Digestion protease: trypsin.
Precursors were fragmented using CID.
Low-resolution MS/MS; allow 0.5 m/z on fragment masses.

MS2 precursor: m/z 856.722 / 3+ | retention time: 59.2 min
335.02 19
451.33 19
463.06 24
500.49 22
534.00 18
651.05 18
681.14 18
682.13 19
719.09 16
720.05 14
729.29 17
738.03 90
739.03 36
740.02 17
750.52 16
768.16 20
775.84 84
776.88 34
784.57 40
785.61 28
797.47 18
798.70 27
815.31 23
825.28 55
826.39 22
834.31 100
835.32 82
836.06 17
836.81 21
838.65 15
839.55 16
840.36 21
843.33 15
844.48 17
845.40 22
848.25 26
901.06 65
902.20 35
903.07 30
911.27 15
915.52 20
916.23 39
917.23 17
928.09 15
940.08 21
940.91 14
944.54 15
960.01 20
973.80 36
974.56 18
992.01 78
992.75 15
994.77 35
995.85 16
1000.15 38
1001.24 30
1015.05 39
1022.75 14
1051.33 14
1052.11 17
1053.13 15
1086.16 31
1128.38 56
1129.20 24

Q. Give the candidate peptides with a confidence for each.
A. FATFIASSNGNDETIVYGM[Oxidation]AQC[Carbamidomethyl]R, near certain

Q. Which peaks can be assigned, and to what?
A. 335.02 (y2) | 463.06 (y3) | 534.00 (y4) | 681.14 (y5) | 738.03 (y6) | 901.06 (y7) | 1000.15 (y8) | 500.49 (y8(2+)) | 815.31 (y14(2+)) | 994.77 (y18(2+)) | 1051.33 (y19(2+)) | 651.05 (b6) | 784.57 (b15(2+)) | 834.31 (b16(2+)) | 944.54 (b18(2+)) | 775.84 (b15-H2O(2+)) | 825.28 (b8 or b16-H2O(2+)) | 915.52 (y16(2+) or b17(2+)) | 739.03 (y6 isotope) | 902.20 (y7 isotope) | 1001.24 (y8 isotope)